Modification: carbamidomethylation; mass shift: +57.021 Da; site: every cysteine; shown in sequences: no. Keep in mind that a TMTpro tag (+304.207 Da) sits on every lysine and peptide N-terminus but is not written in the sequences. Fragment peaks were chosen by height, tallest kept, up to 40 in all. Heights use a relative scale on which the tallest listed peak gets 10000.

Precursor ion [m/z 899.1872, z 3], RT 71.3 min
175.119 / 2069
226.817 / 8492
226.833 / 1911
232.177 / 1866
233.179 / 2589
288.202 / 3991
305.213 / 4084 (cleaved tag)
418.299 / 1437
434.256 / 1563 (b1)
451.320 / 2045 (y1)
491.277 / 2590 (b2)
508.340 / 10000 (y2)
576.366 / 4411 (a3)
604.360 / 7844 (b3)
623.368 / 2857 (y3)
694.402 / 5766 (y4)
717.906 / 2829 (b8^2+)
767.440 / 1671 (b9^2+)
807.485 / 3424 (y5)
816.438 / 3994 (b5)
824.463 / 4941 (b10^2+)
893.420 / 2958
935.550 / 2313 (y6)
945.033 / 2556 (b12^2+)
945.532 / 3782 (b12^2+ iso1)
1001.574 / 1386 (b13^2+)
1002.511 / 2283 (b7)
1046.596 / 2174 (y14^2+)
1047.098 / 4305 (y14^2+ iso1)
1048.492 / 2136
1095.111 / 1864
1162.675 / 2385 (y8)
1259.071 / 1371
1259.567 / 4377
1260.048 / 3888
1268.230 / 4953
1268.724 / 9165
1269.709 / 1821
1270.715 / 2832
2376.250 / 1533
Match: T[Formyl]GIPDADKVNIQIADGK (probable, 90%)
Modifications: formylation on T1; Elemental formula: C100[13C]21H202N24[15N]6O37; Theoretical neutral mass: 2694.5374 Da; Precursor error: +0.9 ppm; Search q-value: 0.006; Observed mass: 2694.540 Da; Stretches of unproven order: P4-D5, A6-D7

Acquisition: Enzymatic digestion was performed using trypsin. Instrument for these spectra: Orbitrap Fusion Lumos.